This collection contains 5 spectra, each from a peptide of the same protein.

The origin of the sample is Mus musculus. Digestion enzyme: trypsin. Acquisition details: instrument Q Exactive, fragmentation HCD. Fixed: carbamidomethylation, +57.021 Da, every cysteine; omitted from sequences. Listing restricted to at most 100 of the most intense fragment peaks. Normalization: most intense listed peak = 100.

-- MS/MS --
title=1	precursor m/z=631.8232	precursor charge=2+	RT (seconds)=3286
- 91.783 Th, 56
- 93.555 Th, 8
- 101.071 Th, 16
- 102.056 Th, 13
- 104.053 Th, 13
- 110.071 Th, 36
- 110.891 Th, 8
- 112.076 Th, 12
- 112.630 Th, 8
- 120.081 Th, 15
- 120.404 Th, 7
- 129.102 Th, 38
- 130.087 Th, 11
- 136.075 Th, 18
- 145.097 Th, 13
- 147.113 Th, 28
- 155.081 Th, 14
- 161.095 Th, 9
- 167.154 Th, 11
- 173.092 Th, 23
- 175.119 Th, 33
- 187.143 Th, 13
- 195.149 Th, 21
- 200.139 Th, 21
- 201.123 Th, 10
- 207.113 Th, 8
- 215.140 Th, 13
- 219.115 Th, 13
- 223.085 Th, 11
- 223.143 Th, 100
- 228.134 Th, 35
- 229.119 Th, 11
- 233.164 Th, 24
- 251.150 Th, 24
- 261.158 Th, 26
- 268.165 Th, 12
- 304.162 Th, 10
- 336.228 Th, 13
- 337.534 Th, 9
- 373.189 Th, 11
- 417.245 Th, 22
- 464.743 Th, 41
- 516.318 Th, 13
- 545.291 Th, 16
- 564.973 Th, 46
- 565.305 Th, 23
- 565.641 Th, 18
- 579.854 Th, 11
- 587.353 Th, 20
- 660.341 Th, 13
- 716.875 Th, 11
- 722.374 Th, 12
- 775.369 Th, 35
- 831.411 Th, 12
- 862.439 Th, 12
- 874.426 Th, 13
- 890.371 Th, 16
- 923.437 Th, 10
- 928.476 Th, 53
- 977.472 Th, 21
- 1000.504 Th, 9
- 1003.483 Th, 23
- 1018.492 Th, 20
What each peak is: y1 +R (175.119) | y2 +E (304.162) | y3 +L (417.245) | y4 +V (516.318) | y5 +A (587.353) | y7 +QM(+15.99) (862.439) | y8 +D (977.472) | b2 +AT (173.092) | b2-H2O (155.081) | b3-H2O (268.165) | a2 (145.097) | imm. Q (101.071) | imm. E (102.056) | imm. M (104.053)
Candidate peptides: {"ATLDQM(+15.99)AVLER": "99%"}

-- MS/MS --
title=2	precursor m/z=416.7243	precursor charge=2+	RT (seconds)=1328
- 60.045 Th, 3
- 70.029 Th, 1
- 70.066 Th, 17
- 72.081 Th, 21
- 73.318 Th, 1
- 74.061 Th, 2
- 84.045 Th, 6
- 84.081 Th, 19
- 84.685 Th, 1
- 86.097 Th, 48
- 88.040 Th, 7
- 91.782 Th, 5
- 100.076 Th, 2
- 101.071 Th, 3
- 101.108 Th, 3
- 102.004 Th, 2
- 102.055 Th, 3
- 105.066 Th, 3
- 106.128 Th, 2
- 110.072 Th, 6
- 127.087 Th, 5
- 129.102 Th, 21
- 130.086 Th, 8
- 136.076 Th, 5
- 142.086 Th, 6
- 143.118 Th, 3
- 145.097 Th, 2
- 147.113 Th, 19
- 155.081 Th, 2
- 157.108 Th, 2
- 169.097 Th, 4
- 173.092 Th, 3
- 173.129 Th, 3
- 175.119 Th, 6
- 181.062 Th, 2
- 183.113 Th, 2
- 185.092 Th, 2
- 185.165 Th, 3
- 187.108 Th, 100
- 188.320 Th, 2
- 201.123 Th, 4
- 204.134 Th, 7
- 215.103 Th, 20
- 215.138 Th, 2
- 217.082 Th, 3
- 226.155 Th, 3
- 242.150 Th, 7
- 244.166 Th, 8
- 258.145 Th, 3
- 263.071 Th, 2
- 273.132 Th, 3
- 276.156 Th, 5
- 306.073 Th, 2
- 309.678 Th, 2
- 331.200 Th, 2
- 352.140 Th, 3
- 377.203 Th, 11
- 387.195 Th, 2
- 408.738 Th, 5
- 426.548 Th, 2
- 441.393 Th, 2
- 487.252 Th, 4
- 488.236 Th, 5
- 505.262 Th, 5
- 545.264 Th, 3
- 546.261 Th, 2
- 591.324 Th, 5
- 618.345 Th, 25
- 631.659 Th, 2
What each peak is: y1 +K (147.113) | y2 +E (276.156) | y3 +T (377.203) | y4 +Q (505.262) | y5 +L (618.345) | y5++ (309.678) | b2 +DV (215.103) | y1-H2O (129.102) | y1-NH3 (130.086) | y2-H2O (258.145) | y4-H2O (487.252) | y4-NH3 (488.236) | a1 (88.040) | a2 (187.108) | LQ internal (242.150) | imm. V (72.081) | imm. T (74.061) | imm. E-H2O (84.045) | imm. K-NH3 (84.081) | imm. L/I (86.097) | imm. Q (101.071) | imm. K (101.108) | imm. E (102.055)
Candidate peptides: {"DVLQTEK": "99%"}

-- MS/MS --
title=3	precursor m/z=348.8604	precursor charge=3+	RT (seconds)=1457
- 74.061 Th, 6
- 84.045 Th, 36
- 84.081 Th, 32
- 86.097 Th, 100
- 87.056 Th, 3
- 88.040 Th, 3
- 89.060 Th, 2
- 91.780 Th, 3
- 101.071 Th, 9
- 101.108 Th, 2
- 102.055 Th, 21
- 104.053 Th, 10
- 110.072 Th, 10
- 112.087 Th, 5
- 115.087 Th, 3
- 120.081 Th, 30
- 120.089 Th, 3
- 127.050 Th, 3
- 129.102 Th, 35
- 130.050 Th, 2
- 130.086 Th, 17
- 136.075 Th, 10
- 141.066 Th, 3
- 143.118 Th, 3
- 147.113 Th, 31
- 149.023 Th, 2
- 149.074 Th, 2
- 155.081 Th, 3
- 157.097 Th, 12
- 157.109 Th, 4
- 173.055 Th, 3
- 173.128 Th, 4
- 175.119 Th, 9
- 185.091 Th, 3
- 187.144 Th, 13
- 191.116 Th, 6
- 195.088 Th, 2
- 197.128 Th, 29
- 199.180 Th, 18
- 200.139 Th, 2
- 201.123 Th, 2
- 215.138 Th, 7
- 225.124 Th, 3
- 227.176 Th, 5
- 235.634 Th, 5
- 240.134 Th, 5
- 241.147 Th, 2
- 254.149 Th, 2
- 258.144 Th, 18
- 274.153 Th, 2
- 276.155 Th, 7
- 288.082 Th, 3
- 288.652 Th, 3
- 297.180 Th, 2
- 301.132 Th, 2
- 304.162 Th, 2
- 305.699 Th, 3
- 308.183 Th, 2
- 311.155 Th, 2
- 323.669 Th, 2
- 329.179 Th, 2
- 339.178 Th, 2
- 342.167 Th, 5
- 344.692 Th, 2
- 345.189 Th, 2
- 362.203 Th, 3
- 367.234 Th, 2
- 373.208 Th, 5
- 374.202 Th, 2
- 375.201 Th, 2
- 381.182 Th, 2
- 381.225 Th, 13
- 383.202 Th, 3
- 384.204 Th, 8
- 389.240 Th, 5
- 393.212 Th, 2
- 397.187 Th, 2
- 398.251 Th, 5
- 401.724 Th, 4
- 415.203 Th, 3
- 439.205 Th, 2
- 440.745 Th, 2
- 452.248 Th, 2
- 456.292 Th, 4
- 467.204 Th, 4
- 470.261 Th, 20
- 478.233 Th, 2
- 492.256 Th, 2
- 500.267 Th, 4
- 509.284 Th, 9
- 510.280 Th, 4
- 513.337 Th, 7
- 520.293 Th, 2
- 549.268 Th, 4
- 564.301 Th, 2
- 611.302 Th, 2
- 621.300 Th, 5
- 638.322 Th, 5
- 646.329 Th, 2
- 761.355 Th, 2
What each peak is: y1 +K (147.113) | y1++ (74.061) | y2 +E (276.155) | y3 +L (389.240) | y5++ +QE (323.669) | y6++ +R (401.724) | y1-H2O (129.102) | y1-NH3 (130.086) | y2-H2O (258.144) | y4-H2O (500.267) | y6-NH3++ (393.212) | b2-H2O (225.124) | b3-H2O (381.225) | b3-H2O++ (191.116) | b4-H2O (509.284) | b5-H2O (638.322) | a1 (102.055) | a2 (215.138) | LRQ internal (398.251) | imm. E-H2O (84.045) | imm. K-NH3 (84.081) | imm. L/I (86.097) | imm. Q (101.071) | imm. K (101.108) | imm. R-NH3 (112.087)
Candidate peptides: {"ELRQELEK": "99%"}

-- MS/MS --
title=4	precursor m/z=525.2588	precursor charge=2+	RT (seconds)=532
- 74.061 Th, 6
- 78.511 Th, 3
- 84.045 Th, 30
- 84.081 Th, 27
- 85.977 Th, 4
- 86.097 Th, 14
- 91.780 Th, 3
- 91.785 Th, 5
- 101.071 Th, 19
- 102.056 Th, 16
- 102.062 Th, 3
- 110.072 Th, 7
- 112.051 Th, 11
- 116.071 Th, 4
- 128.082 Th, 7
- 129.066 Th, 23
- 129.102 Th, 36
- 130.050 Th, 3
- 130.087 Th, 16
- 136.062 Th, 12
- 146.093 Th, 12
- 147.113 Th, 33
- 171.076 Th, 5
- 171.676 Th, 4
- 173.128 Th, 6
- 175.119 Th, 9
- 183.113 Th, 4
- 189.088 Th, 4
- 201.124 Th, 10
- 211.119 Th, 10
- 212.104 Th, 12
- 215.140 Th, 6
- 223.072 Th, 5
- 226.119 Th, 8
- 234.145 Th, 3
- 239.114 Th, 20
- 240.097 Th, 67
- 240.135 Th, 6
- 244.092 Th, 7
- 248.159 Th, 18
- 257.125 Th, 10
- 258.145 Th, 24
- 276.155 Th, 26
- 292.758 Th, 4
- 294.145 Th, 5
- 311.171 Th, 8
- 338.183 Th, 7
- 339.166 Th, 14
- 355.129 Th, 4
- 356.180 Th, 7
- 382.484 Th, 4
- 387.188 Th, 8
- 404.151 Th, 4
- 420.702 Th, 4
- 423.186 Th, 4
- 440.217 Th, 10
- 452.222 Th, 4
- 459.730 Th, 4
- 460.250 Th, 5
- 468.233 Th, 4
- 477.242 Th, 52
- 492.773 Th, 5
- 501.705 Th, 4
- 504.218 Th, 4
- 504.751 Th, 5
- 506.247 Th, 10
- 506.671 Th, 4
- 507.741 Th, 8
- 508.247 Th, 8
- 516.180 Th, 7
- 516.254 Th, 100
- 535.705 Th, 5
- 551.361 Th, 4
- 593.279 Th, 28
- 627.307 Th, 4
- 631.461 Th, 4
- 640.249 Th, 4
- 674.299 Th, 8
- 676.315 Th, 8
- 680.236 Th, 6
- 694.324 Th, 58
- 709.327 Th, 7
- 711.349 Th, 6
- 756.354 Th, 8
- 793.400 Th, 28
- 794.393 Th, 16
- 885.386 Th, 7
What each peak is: y1 +K (147.113) | y2 +E (276.155) | y4 +TE (506.247) | y5 +S (593.279) | y6 +T (694.324) | y7 +V (793.400) | b2 +QQ (257.125) | y1-H2O (129.102) | y1-NH3 (130.087) | y2-H2O (258.145) | y3-H2O (387.188) | y6-H2O (676.315) | y8-H2O++ (452.222) | b2-H2O (239.114) | b2-NH3 (240.097) | b3-H2O (338.183) | b3-NH3 (339.166) | b4-NH3 (440.217) | b6-H2O (627.307) | b7-H2O (756.354) | b8-H2O (885.386) | a1 (101.071) | p-H2O++ (516.254) | TS-H2O internal (171.076) | VT-CO internal (173.128) | VT-H2O internal (183.113) | TS internal (189.088) | VT internal (201.124) | imm. T (74.061) | imm. E-H2O (84.045) | imm. K-NH3 (84.081) | imm. E (102.056)
Candidate peptides: {"QQVTSTEEK": "99%"}

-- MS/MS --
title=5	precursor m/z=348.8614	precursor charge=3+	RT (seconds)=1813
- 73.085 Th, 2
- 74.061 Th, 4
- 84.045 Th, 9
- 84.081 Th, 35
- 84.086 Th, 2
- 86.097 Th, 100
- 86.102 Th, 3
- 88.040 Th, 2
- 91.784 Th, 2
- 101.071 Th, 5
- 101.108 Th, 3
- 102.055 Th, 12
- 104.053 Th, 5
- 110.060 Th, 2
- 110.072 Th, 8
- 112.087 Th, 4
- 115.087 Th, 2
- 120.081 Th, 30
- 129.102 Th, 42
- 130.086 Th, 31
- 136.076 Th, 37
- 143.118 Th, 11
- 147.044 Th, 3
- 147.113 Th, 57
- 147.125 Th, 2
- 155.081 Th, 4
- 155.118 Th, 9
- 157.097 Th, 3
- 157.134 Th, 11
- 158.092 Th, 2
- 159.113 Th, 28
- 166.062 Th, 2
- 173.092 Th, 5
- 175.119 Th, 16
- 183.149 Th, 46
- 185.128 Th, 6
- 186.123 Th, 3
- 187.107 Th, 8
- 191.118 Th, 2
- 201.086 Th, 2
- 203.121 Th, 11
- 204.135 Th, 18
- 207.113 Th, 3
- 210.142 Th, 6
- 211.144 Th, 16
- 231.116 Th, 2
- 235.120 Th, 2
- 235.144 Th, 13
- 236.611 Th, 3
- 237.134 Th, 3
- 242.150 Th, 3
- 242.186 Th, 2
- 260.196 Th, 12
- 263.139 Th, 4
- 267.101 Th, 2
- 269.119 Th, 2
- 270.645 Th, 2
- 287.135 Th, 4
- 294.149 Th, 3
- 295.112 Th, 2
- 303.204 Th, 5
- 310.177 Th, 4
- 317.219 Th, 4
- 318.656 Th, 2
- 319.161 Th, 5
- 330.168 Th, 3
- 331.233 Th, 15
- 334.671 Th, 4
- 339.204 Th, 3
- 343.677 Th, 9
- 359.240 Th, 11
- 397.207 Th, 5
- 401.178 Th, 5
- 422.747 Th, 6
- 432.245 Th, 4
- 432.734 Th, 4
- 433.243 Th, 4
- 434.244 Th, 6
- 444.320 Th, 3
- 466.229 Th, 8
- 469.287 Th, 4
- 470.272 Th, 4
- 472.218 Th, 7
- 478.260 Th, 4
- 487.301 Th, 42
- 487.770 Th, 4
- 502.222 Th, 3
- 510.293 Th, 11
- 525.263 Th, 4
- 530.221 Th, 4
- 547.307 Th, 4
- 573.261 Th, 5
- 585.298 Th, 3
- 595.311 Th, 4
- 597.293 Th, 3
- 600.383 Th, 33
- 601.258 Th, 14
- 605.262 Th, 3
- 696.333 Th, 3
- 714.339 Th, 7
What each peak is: y1 +K (147.113) | y1++ (74.061) | y2 +I (260.196) | y3 +A (331.233) | y4 +L (444.320) | y7++ +RDE (422.747) | b2 +AE (201.086) | b4 +RD (472.218) | b4++ (236.611) | b5 +E (601.258) | b6 +L (714.339) | y1-H2O (129.102) | y1-NH3 (130.086) | y2-H2O (242.186) | y8-H2O++ (478.260) | b6-H2O (696.333) | a2 (173.092) | a5 (573.261) | ERD internal (401.178) | ERDE internal (530.221) | imm. E-H2O (84.045) | imm. K-NH3 (84.081) | imm. L/I (86.097) | imm. D (88.040) | imm. K (101.108) | imm. E (102.055) | imm. R-NH3 (112.087)
Candidate peptides: {"AERDELAIK": "99%"}

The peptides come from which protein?
Rootletin (Crocc, Q8CJ40).